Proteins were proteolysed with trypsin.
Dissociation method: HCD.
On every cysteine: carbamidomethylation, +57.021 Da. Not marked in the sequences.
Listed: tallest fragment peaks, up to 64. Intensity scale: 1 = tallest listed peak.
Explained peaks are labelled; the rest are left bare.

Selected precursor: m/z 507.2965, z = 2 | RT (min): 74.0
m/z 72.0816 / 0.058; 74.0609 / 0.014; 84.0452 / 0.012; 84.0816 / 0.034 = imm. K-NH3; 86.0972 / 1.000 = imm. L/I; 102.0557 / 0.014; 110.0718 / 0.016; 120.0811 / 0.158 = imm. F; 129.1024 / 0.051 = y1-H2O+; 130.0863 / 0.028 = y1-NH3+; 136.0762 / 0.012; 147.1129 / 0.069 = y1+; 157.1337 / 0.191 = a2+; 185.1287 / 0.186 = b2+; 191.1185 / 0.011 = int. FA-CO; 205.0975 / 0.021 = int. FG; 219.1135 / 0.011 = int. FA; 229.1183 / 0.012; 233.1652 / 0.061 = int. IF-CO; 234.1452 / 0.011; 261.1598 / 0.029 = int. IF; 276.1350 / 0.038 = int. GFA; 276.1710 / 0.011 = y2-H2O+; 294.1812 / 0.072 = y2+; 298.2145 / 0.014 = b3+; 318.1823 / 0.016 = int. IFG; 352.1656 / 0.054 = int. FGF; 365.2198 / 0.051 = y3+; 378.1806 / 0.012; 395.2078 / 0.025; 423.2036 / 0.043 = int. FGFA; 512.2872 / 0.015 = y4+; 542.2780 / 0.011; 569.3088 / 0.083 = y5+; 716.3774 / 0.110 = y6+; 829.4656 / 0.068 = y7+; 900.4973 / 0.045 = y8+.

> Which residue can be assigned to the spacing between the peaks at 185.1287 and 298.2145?
Spacing 113.0858 -> leucine or isoleucine (L/I), residue mass 113.0841.

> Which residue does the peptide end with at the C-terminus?
K, lysine.

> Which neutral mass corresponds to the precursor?
1012.578 Da. Working: subtract the proton mass 1.00728 from the m/z, then multiply by 2.

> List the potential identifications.
- IAIFGFAFK (prob. 99%)

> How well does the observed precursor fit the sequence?
The calculated m/z comes out at 507.2946, for an error of +3.8 ppm.